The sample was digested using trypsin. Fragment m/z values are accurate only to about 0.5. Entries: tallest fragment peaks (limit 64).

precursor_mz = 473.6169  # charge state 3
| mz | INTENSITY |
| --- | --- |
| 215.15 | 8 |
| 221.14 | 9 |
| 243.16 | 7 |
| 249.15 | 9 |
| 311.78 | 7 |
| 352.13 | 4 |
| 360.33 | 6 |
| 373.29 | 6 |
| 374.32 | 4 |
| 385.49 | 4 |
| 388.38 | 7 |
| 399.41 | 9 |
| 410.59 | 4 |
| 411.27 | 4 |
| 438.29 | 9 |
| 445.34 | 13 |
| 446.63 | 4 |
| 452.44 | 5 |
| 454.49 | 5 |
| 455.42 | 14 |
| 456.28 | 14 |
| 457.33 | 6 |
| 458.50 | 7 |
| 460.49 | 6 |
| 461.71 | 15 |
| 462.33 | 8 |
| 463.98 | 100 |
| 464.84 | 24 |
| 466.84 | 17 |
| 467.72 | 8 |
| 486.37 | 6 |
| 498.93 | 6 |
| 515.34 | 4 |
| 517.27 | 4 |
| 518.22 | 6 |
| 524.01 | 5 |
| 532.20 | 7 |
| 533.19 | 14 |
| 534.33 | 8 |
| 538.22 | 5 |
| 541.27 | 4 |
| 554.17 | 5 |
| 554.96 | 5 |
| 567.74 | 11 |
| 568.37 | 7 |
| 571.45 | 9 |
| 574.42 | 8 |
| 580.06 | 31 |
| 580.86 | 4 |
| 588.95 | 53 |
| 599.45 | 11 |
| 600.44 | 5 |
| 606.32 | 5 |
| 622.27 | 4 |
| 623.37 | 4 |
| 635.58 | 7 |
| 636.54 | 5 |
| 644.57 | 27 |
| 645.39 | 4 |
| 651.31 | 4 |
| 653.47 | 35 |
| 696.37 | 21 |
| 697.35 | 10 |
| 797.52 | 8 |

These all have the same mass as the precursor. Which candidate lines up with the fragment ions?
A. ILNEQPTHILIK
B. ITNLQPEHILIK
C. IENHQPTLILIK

Answer: C (IENHQPTLILIK).

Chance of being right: 0.99
Assigned peaks: y10^2+ at 588.95, y11^2+ at 653.47, b10^2+ or y10-18^2+ at 580.06, y11-18^2+ at 644.57, y5 at 599.45, y7^2+ at 399.41, b10-18^2+ at 571.45, y7 at 797.52, a2 at 215.15, y4 at 486.37, y3 at 373.29, y5 iso1 at 600.44, b5 at 622.27